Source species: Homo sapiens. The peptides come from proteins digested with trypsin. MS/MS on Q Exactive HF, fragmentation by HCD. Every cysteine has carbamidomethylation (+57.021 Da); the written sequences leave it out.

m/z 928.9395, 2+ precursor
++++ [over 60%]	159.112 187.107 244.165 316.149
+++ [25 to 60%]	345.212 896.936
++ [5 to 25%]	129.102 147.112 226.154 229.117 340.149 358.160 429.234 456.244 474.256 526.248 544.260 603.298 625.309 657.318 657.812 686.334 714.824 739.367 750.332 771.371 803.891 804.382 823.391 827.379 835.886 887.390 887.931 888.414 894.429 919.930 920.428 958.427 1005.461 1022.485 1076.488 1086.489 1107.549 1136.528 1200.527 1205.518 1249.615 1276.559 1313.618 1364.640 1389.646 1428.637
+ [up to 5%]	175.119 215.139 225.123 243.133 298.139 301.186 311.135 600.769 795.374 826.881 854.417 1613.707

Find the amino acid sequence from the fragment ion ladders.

Precursor: m/z 928.9395; charge: 2+; neutral mass: 1855.864 Da.

y series, read from the C-terminus, starting from water plus a proton (19.018):
y1 147.112: +128.094 = K
y2 244.165: +97.053 = P
y3 345.212: +101.047 = T
y4 474.256: +129.044 = E
y5 603.298: +129.042 = E
y6 750.332: +147.034 = M(+15.99)
y7 887.390: +137.058 = H
y8 958.427: +71.037 = A
y9 1086.489: +128.062 = Q
y10 1200.527: +114.038 = N
y11 1313.618: +113.091 = L/I
y12 1428.637: +115.019 = D
How far from the last y ion to MH+? 428.23 = an unread stretch

b series read N-terminus first; origin at a proton (1.007):
b2 187.107: +186.100 = tentatively S + V, order unknown
b3 316.149: +129.042 = E
b4 429.234: +113.085 = L/I
b5 544.260: +115.026 = D
b? 1107.549: +563.289 = an unread stretch
b? 1613.707: +506.158 = an unread stretch
Mass difference, last b ion to MH+ minus H2O: 225.15 = tentatively K + P, order unknown

That gives [186.100]ELDLNQAHM(+15.99)EETPK; these steps do not settle the rest. Leu and Ile weigh the same, so both are written L.

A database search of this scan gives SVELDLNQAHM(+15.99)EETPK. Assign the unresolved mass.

186.100: SV, 186.100 by calculation
Total: 1855.862 Da calculated, 1855.864 Da from the precursor.

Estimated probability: 99%
Interpreted peaks: y1 (147.112) | y2 (244.165) | y3 (345.212) | y4 (474.256) | y5 (603.298) | y6 (750.332) | y7 (887.390) | y8 (958.427) | y9 (1086.489) | y10 (1200.527) | y10(2+) (600.769) | y11 (1313.618) | y12 (1428.637) | y12(2+) (714.824) | y13(2+) (771.371) | y14(2+) (835.886) | b2 (187.107) | b3 (316.149) | b4 (429.234) | b5 (544.260) | b10 (1107.549) | b14 (1613.707) | y1-H2O (129.102) | y2-H2O (226.154) | y4-H2O (456.244) | y6-CH4SO (686.334) | y7-CH4SO (823.391) | y8-CH4SO (894.429) | y9-CH4SO (1022.485) | y10-CH4SO (1136.528) | y11-CH4SO (1249.615) | y12-CH4SO (1364.640) | y13-CH4SO(2+) (739.367) | y14-CH4SO(2+) (803.891) | y14-H2O(2+) (826.881) | y14-NH3(2+) (827.379) | b3-H2O (298.139) | b5-H2O (526.248) | a2 (159.112) | precursor-CH4SO(2+) (896.936) | precursor-H2O(2+) (919.930) | precursor-NH3(2+) (920.428) | internal EL-CO (215.139) | internal EL-H2O (225.123) | internal VE (229.117) | internal EL (243.133) | internal ELD-H2O (340.149) | internal ELD (358.160)